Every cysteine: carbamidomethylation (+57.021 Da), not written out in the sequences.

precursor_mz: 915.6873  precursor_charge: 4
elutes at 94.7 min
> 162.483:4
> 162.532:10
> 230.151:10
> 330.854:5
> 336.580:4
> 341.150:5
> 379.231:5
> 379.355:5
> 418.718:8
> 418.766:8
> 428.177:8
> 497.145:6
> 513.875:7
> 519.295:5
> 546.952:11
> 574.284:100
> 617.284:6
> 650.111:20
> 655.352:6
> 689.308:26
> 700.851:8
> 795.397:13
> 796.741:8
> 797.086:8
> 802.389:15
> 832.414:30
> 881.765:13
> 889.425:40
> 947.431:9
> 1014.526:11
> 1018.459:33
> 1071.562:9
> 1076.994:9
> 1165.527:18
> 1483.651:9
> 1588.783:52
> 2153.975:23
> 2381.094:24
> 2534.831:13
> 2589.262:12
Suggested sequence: TKLDFSCVGGTDNIKHHNEVELFESIDPNESK (very likely, 90%)
Elemental formula: C157H243N43O56S
Matched intensity: 50%
Cleavages seen: 8 of 31
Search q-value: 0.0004
Neutral mass: 3658.720 Da
Residues whose order the peaks leave open: T1-K2, L3-E19, V20-L22, P28-K32
Explained peaks:
574.28	y5
889.43	y8
1018.46	y9
832.41	b22+++
689.31	y6
2153.98	b19
1165.53	y10
802.39	y7
230.15	b2
947.43	b17-NH3++
428.18	internal PNES

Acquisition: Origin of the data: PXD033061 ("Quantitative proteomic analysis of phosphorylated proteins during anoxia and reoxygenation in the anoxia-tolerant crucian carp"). This one is from Carassius carassius. The sample: material: brain; extract: phosphopeptides (TiO2 enrichment). The digestion used trypsin. These spectra were measured on Q Exactive.